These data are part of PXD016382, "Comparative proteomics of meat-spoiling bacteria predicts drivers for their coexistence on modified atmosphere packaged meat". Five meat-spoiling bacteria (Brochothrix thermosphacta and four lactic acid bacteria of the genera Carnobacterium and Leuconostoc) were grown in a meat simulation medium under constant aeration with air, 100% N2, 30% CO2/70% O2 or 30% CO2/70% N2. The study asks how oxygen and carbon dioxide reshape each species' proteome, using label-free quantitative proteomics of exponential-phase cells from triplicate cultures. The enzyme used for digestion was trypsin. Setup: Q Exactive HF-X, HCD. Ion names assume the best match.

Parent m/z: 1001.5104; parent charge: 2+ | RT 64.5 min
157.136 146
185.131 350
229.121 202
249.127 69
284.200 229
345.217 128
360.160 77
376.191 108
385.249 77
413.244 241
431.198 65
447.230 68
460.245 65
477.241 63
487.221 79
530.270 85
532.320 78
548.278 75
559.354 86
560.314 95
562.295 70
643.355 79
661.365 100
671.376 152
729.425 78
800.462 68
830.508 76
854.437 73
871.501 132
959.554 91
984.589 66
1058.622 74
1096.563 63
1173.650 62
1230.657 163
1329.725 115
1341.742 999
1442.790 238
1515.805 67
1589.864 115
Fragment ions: y3 at 345.217; y4 at 460.245; y7 at 729.425; y8 at 800.462; y9 at 871.501; y10 at 984.589; y12 at 1230.657; y13 at 1329.725; y14 at 1515.805; b5 at 487.221
ID: AATNEWVDMIAAGIVDPTK (prob. 99%)
Elemental formula: C88H140N22O29S
Precursor mass error: +9.2 ppm
Bonds covered: 9 of 18
Observed mass: 2001.006 Da
Peptide ends: one end was not made by the enzyme
Residues the ladder does not order: A1-E5, D8-M9, G13-V15, P17-K19